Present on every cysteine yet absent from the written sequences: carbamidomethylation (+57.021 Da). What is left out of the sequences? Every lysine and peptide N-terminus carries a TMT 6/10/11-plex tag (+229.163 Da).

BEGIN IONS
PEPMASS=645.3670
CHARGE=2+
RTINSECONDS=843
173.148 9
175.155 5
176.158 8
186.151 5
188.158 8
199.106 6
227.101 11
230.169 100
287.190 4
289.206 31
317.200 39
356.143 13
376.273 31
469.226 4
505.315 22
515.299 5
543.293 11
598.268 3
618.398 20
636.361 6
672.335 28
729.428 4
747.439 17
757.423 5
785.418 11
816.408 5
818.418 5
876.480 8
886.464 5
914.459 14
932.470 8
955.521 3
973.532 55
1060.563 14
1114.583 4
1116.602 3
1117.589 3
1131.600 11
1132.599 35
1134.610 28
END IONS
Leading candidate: SPEELEK (0.50) / SPEEIEK (0.50)
Labelled peaks, taking the likeliest candidate:
mz,ion
376.273,y1
505.315,y2
618.398,y3
747.439,y4
876.480,y5
973.532,y6
317.200,b1
543.293,b3
672.335,b4
785.418,b5
914.459,b6
729.428,y4-H2O
955.521,y6-H2O
289.206,a1
515.299,a3
757.423,a5
886.464,a6
636.361,p-H2O^2
199.106,internal PE-CO
227.101,internal PE
356.143,internal PEE
469.226,internal PEEL
598.268,internal PEELE
230.169,whole tag

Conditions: The sample was digested using trypsin. Fragmentation used: HCD.